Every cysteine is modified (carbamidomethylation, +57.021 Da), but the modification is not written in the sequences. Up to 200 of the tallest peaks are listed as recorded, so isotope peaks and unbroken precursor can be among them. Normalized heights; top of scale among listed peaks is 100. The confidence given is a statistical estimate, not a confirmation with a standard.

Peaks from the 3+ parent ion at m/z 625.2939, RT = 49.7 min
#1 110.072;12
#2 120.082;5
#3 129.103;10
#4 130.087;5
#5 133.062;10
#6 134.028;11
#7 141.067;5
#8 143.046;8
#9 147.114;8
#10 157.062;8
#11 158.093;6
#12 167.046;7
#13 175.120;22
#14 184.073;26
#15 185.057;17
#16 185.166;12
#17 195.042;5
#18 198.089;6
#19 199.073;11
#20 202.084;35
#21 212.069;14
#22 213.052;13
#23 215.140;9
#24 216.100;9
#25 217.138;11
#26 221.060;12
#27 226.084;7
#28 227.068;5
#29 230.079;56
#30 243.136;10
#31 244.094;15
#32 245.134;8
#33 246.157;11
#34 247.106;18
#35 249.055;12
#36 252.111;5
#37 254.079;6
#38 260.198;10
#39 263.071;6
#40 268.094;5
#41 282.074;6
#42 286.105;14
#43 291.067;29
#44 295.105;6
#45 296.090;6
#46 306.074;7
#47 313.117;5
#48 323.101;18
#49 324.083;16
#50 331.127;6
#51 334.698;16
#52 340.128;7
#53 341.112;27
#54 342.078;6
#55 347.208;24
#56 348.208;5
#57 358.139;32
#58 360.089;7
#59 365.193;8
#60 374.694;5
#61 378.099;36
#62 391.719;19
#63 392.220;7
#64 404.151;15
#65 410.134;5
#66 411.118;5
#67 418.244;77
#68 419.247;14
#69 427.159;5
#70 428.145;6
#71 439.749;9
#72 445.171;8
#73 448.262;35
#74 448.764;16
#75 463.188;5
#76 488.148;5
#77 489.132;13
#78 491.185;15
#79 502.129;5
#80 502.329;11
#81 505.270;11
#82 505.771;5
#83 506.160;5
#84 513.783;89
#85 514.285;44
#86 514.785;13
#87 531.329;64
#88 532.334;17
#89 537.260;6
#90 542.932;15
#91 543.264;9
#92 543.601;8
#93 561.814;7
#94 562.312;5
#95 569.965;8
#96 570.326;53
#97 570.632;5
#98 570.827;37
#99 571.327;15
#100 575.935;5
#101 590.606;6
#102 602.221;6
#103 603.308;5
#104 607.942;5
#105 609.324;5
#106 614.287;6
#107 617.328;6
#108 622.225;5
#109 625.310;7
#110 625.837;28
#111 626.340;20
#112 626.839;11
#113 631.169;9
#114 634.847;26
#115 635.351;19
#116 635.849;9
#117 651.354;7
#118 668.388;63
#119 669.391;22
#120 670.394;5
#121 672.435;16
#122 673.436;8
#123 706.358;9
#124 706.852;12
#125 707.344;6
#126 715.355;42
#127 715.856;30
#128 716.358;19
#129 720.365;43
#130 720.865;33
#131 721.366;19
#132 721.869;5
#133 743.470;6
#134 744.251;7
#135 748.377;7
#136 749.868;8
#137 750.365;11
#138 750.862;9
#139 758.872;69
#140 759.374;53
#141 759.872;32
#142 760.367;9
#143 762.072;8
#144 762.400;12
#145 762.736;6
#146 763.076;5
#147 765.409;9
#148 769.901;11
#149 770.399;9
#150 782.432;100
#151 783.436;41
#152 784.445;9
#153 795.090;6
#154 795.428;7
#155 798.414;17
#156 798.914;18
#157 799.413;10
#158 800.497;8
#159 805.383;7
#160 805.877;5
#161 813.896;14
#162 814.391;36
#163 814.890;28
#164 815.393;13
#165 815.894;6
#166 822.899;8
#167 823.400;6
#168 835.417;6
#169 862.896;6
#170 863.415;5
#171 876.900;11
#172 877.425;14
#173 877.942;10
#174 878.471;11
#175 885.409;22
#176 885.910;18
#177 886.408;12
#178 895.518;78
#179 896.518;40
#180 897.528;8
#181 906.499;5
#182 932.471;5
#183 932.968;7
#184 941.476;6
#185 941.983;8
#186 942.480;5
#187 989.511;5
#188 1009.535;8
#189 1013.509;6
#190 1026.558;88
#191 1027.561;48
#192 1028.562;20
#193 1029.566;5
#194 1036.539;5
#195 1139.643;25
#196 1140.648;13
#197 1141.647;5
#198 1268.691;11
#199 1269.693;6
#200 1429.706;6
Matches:
* NDQ(deam)SCEIMLNHLATAR (leaning, 75%)
* NDQSCEIMLNHLATAR with an M+1 precursor (doubtful, 25%)
Protein's organism: Homo sapiens | Measured neutral mass: 1872.860 Da
Peak annotations, taking the likeliest candidate: 110.072 immonium H, 158.093 y1-NH3+, 175.120 y1+, 202.084 a2+, 212.069 b2-H2O+, 213.052 b2-NH3+, 215.140 int(EI-CO), 217.138 int(IM-CO), 230.079 b2+, 243.136 int(EI), 245.134 int(IM), 246.157 y2+, 252.111 int(NH), 331.127 a3+, 334.698 y6++, 341.112 b3-H2O+, 347.208 y3+, 348.208 y3+ isotope, 365.193 int(LNH), 391.719 y7++, 392.220 y7++ isotope, 418.244 y4+, 419.247 y4+ isotope, 428.145 b4-H2O+, 439.749 y8-NH3++, 448.262 y8++, 448.764 y8++ isotope, 505.270 y9-NH3++, 505.771 y9-NH3++ isotope, 506.160 int(Q(deam)SCE), 513.783 y9++, 514.285 y9++ isotope, 514.785 y9++ 2nd isotope, 531.329 y5+, 532.334 y5+ isotope, 561.814 y10-NH3++, 562.312 y10-NH3++ isotope, 570.326 y10++, 570.827 y10++ isotope, 571.327 y10++ 2nd isotope, 634.847 y11++, 635.351 y11++ isotope, 635.849 y11++ 2nd isotope, 668.388 y6+, 669.391 y6+ isotope, 670.394 y6+ 2nd isotope, 749.868 y13-NH3++, 750.365 y13-NH3++ isotope, 750.862 y13-NH3++ 2nd isotope, 765.409 y7-NH3+, 782.432 y7+, 783.436 y7+ isotope, 784.445 y7+ 2nd isotope, 813.896 y14-H2O++, 814.391 y14-NH3++, 814.890 y14-NH3++ isotope, 815.393 y14-NH3++ 2nd isotope, 815.894 y14-NH3++ 3rd isotope, 822.899 y14++, 823.400 y14++ isotope, 895.518 y8+, 896.518 y8+ isotope, 897.528 y8+ 2nd isotope, 1009.535 y9-NH3+, 1026.558 y9+, 1027.561 y9+ isotope, 1028.562 y9+ 2nd isotope, 1029.566 y9+ 3rd isotope, 1139.643 y10+, 1140.648 y10+ isotope, 1141.647 y10+ 2nd isotope, 1268.691 y11+, 1269.693 y11+ isotope

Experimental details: Species: Homo sapiens. Enzyme used for proteolysis: trypsin. Fragmentation technique: HCD.